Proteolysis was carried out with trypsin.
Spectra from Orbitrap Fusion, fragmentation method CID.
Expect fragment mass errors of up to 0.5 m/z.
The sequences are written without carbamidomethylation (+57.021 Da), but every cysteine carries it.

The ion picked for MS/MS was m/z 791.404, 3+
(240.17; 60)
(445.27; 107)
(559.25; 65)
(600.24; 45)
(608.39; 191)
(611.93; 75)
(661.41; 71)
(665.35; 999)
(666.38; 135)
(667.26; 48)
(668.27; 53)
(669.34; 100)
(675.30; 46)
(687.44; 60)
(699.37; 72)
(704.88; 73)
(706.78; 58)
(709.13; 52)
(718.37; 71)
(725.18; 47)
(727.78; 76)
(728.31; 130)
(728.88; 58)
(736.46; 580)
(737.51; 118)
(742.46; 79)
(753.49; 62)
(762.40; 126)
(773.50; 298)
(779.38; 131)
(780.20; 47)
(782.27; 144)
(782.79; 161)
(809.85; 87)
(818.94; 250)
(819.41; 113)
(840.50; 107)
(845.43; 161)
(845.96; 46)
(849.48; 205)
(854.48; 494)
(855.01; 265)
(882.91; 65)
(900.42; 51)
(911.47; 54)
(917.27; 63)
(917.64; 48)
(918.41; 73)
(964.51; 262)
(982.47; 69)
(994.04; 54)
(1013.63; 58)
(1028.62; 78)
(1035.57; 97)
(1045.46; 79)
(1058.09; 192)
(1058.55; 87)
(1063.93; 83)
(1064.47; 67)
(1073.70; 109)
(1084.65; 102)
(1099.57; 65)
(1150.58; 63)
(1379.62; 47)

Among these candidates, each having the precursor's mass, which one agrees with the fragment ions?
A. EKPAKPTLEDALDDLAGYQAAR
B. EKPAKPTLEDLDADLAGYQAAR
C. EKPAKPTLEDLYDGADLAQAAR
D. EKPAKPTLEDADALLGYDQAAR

B
Ion matches (b and y): 15 for A, 19 for B, 9 for C and 7 for D.

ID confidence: confident, 99%
Annotated peaks: 240.17 (b2-H2O), 445.27 (y4), 608.39 (y5), 611.93 (b11²⁺), 665.35 (y6), 666.38 (y6 13C), 669.34 (b12²⁺), 704.88 (b13²⁺), 718.37 (y7-H2O), 736.46 (y7), 737.51 (y7 13C), 753.49 (b14-H2O²⁺), 762.40 (b14²⁺), 809.85 (b15-H2O²⁺), 818.94 (b15²⁺), 845.43 (b16-H2O²⁺), 849.48 (y8), 854.48 (b16²⁺), 882.91 (b17²⁺), 964.51 (y9), 1028.62 (b19²⁺), 1035.57 (y10), 1058.09 (y20²⁺), 1063.93 (b20²⁺), 1099.57 (b21²⁺), 1150.58 (y11)